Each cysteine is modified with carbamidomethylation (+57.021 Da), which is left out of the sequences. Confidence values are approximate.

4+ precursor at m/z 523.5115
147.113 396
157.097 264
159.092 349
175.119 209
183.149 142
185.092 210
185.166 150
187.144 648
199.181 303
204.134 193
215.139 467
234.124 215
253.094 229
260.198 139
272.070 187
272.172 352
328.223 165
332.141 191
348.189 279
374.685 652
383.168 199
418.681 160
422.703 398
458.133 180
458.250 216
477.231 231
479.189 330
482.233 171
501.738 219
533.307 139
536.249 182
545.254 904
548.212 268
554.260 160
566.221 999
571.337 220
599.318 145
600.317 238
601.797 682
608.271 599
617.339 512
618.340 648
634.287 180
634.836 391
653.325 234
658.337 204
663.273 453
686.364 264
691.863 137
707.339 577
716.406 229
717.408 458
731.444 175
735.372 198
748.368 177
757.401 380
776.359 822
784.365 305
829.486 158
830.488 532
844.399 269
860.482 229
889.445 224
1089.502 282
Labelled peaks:
147.113,y1+
204.134,y2+
348.189,y4+
477.231,y5+
608.271,y6+
707.339,y7+
844.399,y8+
422.703,y8++
501.738,y10++
1089.502,y11+
545.254,y11++
601.797,y12++
658.337,y13++
185.092,b2+
566.221,b5+
663.273,b6+
332.141,b6++
776.359,b7+
889.445,b8+
536.249,y11-H2O++
548.212,b5-H2O+
157.097,a2+
748.368,a7+
253.094,internal-HD
383.168,internal-SGTH
479.189,internal-PEHD
Peptide matches:
1. SPEHDPIILSGTHVMEGSGK	confident
Modifications: none
Molecular formula: C89H143N25O31S
Theoretical neutral mass: 2090.0103 Da
Precursor error: +3.2 ppm
Matched intensity: 48%
Precursor neutral mass: 2090.017 Da
Order taken from the database: S1-P2, E3-D5, G11-T12, G17-S18
Further peaks fit a co-eluting peptide: TLLVGGLQSR/2 at m/z 522.32, with y1+ 175.119, b2+ 215.139, b3+ 328.223, y6+ 617.339, y7+ 716.406, y8+ 829.486

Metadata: The peptides come from proteins digested with trypsin. Fragmentation technique: HCD.